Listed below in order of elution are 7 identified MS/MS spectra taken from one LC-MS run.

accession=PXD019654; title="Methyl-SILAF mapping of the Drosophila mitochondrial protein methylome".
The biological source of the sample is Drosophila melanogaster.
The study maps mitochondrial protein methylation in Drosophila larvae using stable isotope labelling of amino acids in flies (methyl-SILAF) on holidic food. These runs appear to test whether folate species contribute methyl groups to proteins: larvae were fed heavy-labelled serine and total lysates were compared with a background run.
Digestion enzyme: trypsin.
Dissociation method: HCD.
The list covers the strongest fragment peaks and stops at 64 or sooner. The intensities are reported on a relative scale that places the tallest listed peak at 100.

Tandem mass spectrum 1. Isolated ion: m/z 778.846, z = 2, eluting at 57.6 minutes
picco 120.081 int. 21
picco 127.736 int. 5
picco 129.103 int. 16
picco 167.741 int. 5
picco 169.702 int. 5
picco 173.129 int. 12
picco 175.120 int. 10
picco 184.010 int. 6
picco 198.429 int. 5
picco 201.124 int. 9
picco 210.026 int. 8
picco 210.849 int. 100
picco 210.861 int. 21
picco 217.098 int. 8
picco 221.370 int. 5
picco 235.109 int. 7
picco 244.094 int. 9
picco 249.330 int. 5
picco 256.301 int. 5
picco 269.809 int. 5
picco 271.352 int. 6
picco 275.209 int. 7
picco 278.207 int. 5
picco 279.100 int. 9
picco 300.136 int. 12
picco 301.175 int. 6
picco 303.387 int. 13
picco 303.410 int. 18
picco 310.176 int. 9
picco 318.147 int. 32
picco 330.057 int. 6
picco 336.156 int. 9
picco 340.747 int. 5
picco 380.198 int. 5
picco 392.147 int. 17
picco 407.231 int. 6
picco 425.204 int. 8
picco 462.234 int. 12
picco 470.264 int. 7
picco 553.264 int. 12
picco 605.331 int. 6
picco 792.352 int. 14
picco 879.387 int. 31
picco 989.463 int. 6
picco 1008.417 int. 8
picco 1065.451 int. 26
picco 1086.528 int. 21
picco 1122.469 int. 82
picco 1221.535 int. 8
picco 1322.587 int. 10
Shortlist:
1. FSTVGGESGSADTARD, probability 0.99
Protein: Catalase (Cat, P17336); Location: 111-126; Peptide ends: one end was not made by the enzyme; Stretches of unproven order: F1-S2, G9-D12, T13-D16
Fragment assignments:
462.234  y(4)
792.352  y(8)
879.387  y(9)
1008.417  y(10)
1065.451  y(11)
1122.469  y(12)
1221.535  y(13)
1322.587  y(14)
235.109  b(2)
336.156  b(3)
217.098  b(2)-H2O
318.147  b(3)-H2O
244.094  int(GGE)
120.081  immonium F

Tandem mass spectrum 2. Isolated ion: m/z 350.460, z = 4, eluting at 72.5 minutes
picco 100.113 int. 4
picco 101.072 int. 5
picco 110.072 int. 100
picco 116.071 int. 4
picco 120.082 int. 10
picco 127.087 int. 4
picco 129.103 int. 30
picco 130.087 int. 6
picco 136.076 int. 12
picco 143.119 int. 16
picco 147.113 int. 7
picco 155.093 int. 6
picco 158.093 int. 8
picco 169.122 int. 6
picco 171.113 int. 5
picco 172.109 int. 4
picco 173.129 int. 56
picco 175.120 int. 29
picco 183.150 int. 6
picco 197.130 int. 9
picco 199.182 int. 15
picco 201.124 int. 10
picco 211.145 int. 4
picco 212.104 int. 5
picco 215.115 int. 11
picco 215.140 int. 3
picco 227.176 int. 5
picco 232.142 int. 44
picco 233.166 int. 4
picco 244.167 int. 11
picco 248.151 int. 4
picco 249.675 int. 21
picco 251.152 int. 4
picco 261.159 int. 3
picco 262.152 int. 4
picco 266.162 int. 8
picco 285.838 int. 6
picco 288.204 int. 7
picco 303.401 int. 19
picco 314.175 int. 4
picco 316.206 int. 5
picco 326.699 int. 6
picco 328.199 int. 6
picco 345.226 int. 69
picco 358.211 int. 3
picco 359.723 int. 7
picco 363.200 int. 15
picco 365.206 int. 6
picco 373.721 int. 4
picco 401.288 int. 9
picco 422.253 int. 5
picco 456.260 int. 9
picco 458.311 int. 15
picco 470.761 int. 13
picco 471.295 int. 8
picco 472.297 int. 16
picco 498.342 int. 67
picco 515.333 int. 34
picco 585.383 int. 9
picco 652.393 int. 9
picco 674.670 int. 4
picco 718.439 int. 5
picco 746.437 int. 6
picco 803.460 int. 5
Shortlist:
1. HKVGPNLHGLIGR selected as M+1, probability 0.99
Protein: Cytochrome c-2 (Cyt-c-p, P84029); Location: 31-43; Stretches of unproven order: H1-K2, V3-G4, P5-L7
Fragment assignments:
175.120  y(1)
232.142  y(2)
345.226  y(3)
458.311  y(4)
515.333  y(5)
652.393  y(6)
326.699  y(6) 2+
266.162  b(2)
422.253  b(4)
746.437  b(7)
373.721  b(7) 2+
470.761  b(9) 2+
314.175  b(9) 3+
158.093  y(1)-NH3
215.115  y(2)-NH3
328.199  y(3)-NH3
248.151  b(2)-H2O
251.152  b(5)-H2O 2+
365.206  b(7)-NH3 2+
718.439  a(7)
143.119  int(GL-CO)
171.113  int(GL)
199.182  int(LI-CO)
212.104  int(PN)
227.176  int(LI)
110.072  immonium H

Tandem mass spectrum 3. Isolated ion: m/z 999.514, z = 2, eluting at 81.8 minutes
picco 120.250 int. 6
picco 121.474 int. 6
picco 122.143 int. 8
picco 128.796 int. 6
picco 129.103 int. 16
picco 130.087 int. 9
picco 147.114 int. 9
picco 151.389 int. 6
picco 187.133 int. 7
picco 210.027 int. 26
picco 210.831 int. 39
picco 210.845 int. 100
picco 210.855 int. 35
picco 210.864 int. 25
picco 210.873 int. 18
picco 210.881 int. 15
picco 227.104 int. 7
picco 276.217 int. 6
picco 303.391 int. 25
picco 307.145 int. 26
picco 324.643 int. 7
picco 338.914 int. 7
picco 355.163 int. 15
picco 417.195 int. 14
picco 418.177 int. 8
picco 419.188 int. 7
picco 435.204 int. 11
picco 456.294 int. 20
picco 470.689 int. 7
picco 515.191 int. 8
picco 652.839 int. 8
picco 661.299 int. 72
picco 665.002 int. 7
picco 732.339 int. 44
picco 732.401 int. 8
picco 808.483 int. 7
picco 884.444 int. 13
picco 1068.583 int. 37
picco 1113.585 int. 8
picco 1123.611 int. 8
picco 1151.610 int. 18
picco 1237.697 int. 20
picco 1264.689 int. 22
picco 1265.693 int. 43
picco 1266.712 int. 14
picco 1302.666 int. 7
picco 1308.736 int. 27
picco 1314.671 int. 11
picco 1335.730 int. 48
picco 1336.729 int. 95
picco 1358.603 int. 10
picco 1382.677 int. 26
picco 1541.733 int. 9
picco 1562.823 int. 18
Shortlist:
1. SRLVGPNC(cam)PGIIAPEQC(cam)K selected as M+2, probability 0.90
Protein: Succinate--CoA ligase [ADP/GDP-forming] subunit alpha, mitochondrial (Scsalpha1, Q94522); Location: 147-164; Stretches of unproven order: S1-V4, G5-C8, P9-I11, P14-E15
Fragment assignments:
147.114  y(1)
307.145  y(2)
435.204  y(3)
661.299  y(5)
732.339  y(6)
456.294  b(4)
884.444  b(8)
1151.610  b(11)
1264.689  b(12)
1335.730  b(13)
129.103  y(1)-H2O
130.087  y(1)-NH3
417.195  y(3)-H2O
418.177  y(3)-NH3
1123.611  a(11)
355.163  int(PEQ)
515.191  int(PEQC(cam))
1265.693  b(12) M+1
1336.729  b(13) M+1

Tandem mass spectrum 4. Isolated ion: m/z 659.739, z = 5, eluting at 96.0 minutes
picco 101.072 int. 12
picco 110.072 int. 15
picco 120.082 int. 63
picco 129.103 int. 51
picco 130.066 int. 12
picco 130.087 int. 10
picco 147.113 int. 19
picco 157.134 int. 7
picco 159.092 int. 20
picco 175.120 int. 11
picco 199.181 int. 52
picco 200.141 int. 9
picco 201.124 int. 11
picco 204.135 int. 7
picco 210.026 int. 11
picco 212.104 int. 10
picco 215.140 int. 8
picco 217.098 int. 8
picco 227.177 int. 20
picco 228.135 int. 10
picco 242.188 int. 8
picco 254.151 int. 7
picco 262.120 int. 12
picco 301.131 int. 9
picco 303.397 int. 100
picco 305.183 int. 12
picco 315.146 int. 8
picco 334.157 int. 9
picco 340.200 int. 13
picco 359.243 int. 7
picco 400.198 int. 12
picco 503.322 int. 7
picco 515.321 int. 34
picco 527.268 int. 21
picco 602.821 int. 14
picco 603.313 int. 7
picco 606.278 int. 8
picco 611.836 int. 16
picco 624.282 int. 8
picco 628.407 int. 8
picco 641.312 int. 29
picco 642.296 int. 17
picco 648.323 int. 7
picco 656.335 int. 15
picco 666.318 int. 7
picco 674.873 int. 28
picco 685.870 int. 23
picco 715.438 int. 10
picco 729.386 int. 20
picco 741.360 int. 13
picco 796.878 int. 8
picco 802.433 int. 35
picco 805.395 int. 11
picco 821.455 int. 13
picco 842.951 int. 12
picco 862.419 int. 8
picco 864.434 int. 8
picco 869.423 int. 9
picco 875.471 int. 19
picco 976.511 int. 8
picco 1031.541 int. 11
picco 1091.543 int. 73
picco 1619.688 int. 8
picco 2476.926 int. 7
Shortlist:
1. FNGGGHINHTIFWQNLSPNKTQPSDDLKK selected as M+1, probability 0.90
Protein: Superoxide dismutase [Mn], mitochondrial (Sod2, Q00637); Location: 83-111; Stretches of unproven order: F1-N2, G3-F12, P18-K20, T21-Q22, P23-D25, D26-K28
Fragment assignments:
147.113  y(1)
503.322  y(4)
802.433  y(7)
1031.541  y(9)
685.870  y(12) 2+
729.386  y(13) 2+
842.951  y(15) 2+
262.120  b(2)
648.323  b(12) 2+
741.360  b(13) 2+
805.395  b(14) 2+
862.419  b(15) 2+
129.103  y(1)-H2O
130.087  y(1)-NH3
301.131  b(3)-H2O
796.878  b(14)-NH3 2+
340.200  int(PNK)
101.072  immonium Q
110.072  immonium H
120.082  immonium F
159.092  immonium W

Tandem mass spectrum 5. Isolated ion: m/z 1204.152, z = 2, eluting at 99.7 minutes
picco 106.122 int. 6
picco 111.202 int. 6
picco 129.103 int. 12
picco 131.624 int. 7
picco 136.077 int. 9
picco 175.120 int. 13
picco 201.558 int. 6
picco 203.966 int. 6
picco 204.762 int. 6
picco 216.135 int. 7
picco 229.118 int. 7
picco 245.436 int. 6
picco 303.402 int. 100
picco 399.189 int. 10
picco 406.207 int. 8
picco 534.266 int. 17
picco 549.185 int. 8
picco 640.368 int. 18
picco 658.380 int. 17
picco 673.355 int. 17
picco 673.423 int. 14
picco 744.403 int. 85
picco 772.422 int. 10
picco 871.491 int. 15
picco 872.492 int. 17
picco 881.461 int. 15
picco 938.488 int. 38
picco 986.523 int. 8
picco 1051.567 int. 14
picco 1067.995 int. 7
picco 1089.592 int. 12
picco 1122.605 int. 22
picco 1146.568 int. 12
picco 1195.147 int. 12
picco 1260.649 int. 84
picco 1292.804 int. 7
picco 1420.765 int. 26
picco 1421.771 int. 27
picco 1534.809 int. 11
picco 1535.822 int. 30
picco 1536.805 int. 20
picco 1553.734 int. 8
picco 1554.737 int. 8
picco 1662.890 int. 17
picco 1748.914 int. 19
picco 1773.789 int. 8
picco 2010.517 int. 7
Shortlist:
1. LDTSKLNVN(deam)GGAIALGHPLGASGSR selected as M+1, probability 0.90
Protein: HL08109p (Acaa, Q9VL70); Location: 338-362; Stretches of unproven order: L1-D2, T3-L6, G10-I13, P18-L19, G20-A21, S22-S24
Fragment assignments:
175.120  y(1)
406.207  y(4)
534.266  y(6)
744.403  y(8)
881.461  y(9)
938.488  y(10)
1051.567  y(11)
1122.605  y(12)
1420.765  y(16)
1748.914  y(19)
1089.592  y(23) 2+
229.118  b(2)
658.380  b(6)
772.422  b(7)
871.491  b(8)
986.523  b(9)
1662.890  b(17)
399.189  b(4)-H2O
640.368  b(6)-H2O
216.135  int(SK)
872.492  b(8) M+1
1421.771  y(16) M+1

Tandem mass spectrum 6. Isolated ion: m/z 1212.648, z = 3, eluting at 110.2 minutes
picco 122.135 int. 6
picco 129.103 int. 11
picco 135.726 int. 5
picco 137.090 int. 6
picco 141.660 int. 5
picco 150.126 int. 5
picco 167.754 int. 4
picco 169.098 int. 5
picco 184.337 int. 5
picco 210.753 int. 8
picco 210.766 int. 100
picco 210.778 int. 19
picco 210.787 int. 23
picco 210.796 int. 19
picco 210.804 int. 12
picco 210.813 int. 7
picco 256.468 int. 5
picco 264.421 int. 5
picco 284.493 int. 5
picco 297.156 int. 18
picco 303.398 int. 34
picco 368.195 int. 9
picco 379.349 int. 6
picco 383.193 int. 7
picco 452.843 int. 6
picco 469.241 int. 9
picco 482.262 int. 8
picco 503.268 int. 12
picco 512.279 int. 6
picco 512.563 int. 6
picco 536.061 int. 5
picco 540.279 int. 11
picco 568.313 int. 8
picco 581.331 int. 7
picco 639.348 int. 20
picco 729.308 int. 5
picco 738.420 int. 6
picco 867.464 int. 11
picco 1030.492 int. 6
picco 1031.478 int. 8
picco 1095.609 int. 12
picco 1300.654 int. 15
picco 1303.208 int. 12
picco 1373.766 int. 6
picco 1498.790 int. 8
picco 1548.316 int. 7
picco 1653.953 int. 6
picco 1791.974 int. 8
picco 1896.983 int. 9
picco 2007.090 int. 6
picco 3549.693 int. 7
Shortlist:
1. APAQTAVVEYPGDIVVKPGQ(deam)VLTPTQVKDEPC(cam)VK selected as M+1, probability 0.90
Protein: GH25425p (Dmel\CG6180, Q9VK60); Location: 93-126; Stretches of unproven order: A1-P2, A3-Q4, P11-K17, P18-T23, P24-E30, P31-K34
Fragment assignments:
503.268  y(4)
1300.654  y(11)
1896.983  y(17)
1303.208  y(24) 2+
1498.790  y(27) 2+
1548.316  y(28) 2+
169.098  b(2)
368.195  b(4)
469.241  b(5)
540.279  b(6)
639.348  b(7)
738.420  b(8)
867.464  b(9)
129.103  y(1)-H2O
2007.090  y(18)-H2O
297.156  int(PAQ)
383.193  int(PGDI)
482.262  int(PGDIV)
568.313  int(PAQTAV)
581.331  int(PGDIVV)

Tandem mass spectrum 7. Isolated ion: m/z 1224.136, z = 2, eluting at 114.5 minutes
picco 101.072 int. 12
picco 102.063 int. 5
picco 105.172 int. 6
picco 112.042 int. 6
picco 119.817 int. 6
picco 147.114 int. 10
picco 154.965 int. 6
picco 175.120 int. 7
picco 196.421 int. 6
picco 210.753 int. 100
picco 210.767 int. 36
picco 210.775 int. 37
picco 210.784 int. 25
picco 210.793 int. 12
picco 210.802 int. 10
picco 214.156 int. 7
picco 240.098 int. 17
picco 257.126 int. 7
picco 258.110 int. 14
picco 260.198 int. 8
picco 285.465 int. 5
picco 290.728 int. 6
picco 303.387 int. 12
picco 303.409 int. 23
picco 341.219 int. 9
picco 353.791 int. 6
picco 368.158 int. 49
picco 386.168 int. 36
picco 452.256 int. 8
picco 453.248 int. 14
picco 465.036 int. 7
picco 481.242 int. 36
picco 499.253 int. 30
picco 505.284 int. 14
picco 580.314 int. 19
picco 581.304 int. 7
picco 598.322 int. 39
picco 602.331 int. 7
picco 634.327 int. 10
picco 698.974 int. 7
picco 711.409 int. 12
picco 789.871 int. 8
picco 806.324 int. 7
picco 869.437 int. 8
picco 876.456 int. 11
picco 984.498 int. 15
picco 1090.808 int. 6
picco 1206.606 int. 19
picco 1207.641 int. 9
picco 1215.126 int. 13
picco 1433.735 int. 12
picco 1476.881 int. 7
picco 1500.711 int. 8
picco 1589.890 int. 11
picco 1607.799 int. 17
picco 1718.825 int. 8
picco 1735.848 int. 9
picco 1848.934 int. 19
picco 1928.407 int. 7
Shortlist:
1. EQQIVIQSSGGLSKDEIENMIK selected as M+1, probability 0.99
Protein: Heat shock 70 kDa protein cognate 5 (Hsc70-5, P29845); Location: 542-563; Stretches of unproven order: E1-Q2, G10-L12, S13-D15, E16-I17, N19-M20
Fragment assignments:
147.114  y(1)
260.198  y(2)
505.284  y(4)
634.327  y(5)
876.456  y(7)
1206.606  y(10)
1433.735  y(13)
1607.799  y(15)
1735.848  y(16)
1848.934  y(17)
258.110  b(2)
386.168  b(3)
499.253  b(4)
598.322  b(5)
711.409  b(6)
1718.825  y(16)-NH3
240.098  b(2)-H2O
368.158  b(3)-H2O
481.242  b(4)-H2O
580.314  b(5)-H2O
1215.126  parent-NH3 2+
257.126  int(QQ)
341.219  int(QIV)
101.072  immonium Q